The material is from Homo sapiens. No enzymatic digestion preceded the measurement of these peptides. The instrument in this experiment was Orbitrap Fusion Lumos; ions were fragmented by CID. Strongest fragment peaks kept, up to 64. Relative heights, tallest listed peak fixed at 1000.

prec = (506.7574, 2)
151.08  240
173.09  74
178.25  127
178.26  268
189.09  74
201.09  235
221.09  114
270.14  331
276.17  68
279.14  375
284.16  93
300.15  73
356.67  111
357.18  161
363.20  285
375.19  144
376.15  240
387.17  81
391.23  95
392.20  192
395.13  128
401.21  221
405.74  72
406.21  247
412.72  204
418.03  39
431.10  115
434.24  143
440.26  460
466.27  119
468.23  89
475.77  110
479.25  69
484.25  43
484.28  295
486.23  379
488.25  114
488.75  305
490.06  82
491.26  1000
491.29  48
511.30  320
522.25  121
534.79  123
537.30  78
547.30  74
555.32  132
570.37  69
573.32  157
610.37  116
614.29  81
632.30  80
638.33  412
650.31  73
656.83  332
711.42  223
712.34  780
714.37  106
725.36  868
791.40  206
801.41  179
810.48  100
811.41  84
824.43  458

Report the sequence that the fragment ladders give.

The precursor appears at m/z 506.7574 with charge 2+; its neutral mass is 1011.500 Da.

The y series goes from the C-terminus, and its starting value is water plus a proton (19.018):
y2 276.17: +257.15 = a gap, perhaps E + K, or R + T
y3 363.20: +87.03 = S
y4 434.24: +71.04 = A
y5 491.26: +57.02 = G
y6 638.33: +147.07 = F
y7 725.36: +87.03 = S
y8 824.43: +99.07 = V
From the end of the y ladder to the whole peptide (MH+): 188.08 = a gap, perhaps G + M, or S + T

Stepping through the b ions from the N-terminus, beginning from a proton (1.007):
b2 189.09: +188.08 = a gap, perhaps S + T
b4 375.19: +186.10 = a gap, perhaps S + V
b5 522.25: +147.06 = F
b ion 650.31: +128.06 = a gap, perhaps Q, or A + G
Gap from the last b ion to MH+ - H2O: 344.19 = a gap, left open

Reading, N- to C-terminus: [gap 188.08]VSFGAS[gap 257.15] (unresolved stretches are given as masses).

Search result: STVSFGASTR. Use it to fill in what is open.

ST accounts for the 188.08 gap (calc. 188.080).
TR accounts for the 257.15 gap (calc. 257.149).
Whole peptide: calculated 1011.499 Da, measured 1011.500.

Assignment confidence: 99%
Marked peaks: 189.09 b2, 270.14 b3-H2O, 276.17 y2, 357.18 b4-H2O, 363.20 y3, 375.19 b4, 412.72 y8++, 434.24 y4, 491.26 y5, 522.25 b5, 632.30 b7-H2O, 638.33 y6, 650.31 b7, 725.36 y7, 824.43 y8